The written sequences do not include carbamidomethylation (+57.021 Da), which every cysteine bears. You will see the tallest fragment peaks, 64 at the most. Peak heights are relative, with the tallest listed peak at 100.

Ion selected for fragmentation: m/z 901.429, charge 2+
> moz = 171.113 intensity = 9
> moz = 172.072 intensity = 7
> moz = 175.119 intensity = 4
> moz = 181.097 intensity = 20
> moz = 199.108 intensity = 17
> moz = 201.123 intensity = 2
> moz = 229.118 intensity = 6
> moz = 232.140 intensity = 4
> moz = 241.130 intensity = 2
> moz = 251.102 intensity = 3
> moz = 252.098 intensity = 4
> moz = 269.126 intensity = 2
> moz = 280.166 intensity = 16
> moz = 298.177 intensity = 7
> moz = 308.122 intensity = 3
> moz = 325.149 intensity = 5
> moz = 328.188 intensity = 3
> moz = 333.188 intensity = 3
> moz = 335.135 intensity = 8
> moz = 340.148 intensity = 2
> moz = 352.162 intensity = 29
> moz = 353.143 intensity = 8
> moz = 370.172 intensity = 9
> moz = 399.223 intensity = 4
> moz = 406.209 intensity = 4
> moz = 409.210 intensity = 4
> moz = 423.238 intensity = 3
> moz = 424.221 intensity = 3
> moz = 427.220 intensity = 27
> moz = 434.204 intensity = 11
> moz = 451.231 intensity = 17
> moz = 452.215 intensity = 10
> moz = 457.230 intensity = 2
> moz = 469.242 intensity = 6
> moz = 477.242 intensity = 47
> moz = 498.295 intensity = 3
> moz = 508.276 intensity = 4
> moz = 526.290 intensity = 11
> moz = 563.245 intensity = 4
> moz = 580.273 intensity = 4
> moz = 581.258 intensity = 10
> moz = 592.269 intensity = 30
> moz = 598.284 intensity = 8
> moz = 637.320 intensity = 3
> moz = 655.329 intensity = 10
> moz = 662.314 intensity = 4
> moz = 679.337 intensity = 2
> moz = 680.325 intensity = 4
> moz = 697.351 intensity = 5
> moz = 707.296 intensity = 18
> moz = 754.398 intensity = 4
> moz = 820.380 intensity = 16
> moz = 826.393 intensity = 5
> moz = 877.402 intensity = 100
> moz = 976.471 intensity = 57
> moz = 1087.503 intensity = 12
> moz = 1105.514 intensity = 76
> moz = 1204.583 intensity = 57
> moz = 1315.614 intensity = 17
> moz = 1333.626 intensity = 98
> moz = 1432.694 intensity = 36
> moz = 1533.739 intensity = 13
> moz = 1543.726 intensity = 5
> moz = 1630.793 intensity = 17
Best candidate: GNPTVEVEVGLDDGSTGR
P(correct): 0.99
Elemental formula: C73H120N22O31
Theoretical neutral mass: 1800.8490 Da
Backbone bonds with an ion: 15 of 17
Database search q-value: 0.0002
Species: Streptomyces rimosus
Neutral mass: 1800.843 Da
Residues whose order the peaks leave open: G1-N2, G14-S15
Ions assigned: 171.113 (internal GL), 172.072 (b2), 175.119 (y1), 181.097 (internal PT-H2O), 199.108 (internal PT), 201.123 (internal TV), 229.118 (internal VE), 232.140 (y2), 241.130 (a3), 252.098 (b3-NH3), 269.126 (b3), 280.166 (internal PTV-H2O), 298.177 (internal PTV), 328.188 (internal VEV), 333.188 (y3), 352.162 (b4-H2O), 353.143 (b4-NH3), 370.172 (b4), 399.223 (internal EVGL), 427.220 (internal PTVE), 451.231 (b5-H2O), 452.215 (b5-NH3), 457.230 (internal VEVE), 469.242 (b5), 477.242 (y5), 526.290 (internal PTVEV), 580.273 (b6-H2O), 581.258 (b6-NH3), 592.269 (y6), 598.284 (b6), 655.329 (internal PTVEVE), 679.337 (b7-H2O), 680.325 (b7-NH3), 697.351 (b7), 707.296 (y7), 820.380 (y8), 826.393 (b8), 877.402 (y9), 976.471 (y10), 1087.503 (y11-H2O), 1105.514 (y11), 1204.583 (y12), 1315.614 (y13-H2O), 1333.626 (y13), 1432.694 (y14), 1533.739 (y15), 1630.793 (y16)

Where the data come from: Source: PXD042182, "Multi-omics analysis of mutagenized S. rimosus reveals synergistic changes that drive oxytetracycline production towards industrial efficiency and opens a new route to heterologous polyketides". The sample was obtained from Streptomyces rimosus subsp. rimosus. Sample conditions: material: cells. Protein cleavage by trypsin. The peptides were measured on Q Exactive HF. Where isotope peaks gave a fragment's charge, it was converted to its singly charged m/z.